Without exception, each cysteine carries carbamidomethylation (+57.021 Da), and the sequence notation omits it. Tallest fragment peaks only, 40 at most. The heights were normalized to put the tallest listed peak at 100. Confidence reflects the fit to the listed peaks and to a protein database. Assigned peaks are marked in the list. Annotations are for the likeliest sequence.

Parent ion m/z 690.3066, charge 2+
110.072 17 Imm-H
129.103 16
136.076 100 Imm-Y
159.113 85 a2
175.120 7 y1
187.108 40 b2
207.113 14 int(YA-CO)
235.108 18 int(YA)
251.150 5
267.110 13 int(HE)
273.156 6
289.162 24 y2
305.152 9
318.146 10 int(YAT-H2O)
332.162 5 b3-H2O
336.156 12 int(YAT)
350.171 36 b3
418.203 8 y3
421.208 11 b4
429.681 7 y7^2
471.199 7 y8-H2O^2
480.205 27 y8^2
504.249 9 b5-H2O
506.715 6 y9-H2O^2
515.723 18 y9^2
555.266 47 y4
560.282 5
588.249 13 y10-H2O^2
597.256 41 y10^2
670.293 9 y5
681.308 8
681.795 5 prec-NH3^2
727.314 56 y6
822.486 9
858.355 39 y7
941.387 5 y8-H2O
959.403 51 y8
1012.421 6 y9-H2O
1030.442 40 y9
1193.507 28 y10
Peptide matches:
1. SVYATMGDHENR | high, 99%
Modifications: none
Theoretical neutral mass: 1378.5936 Da
Error: +3.7 ppm
Protein match: Msx2-interacting protein (SPEN, Q96T58)
Organism: Homo sapiens
Precursor neutral mass: 1378.599 Da
Residues the ladder does not order: S1-V2

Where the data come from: organism=Homo sapiens. Recorded for this sample: treatment: SP1 motif DNA; method: label-free; digestion: trypsin and LysC. Enzyme used for proteolysis: trypsin. The peptide ions were fragmented by HCD.